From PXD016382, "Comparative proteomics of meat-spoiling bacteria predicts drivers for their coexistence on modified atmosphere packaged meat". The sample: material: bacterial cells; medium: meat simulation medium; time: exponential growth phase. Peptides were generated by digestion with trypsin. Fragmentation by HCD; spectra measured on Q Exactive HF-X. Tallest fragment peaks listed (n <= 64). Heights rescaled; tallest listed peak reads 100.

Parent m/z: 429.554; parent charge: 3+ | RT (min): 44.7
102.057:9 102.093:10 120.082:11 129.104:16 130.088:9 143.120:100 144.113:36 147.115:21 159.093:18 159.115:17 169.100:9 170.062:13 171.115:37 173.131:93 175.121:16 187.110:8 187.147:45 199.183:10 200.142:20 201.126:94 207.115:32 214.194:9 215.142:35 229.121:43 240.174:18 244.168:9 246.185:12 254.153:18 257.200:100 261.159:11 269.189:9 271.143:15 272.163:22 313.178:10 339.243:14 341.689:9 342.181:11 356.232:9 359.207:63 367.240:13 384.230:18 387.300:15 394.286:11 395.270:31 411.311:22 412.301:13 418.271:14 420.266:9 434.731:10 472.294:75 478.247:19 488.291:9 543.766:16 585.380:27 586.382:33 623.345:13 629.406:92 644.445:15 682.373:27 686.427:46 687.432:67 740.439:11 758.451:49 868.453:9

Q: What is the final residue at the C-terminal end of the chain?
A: That is arginine (R).

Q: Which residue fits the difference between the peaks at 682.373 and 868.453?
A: The spacing of 186.080 matches tryptophan (W), whose residue mass is 186.079.

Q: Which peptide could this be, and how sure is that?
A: SIMSWGHEIAR (0.99)

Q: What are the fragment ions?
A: 175.121 y1 +R; 488.291 y4 +EIA; 313.178 y5++ +H; 682.373 y6 +G; 341.689 y6++; 868.453 y7 +W; 434.731 y7++; 478.247 y8++ +S; 543.766 y9++ +M; 201.126 b2 +SI; 173.131 a2; 102.057 imm. E; 159.093 imm. W

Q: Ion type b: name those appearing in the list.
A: b2.

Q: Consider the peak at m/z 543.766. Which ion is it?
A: The peak at m/z 543.766 is the ion y9++, which here means the last 9 residues (MSWGHEIAR), charge 2+.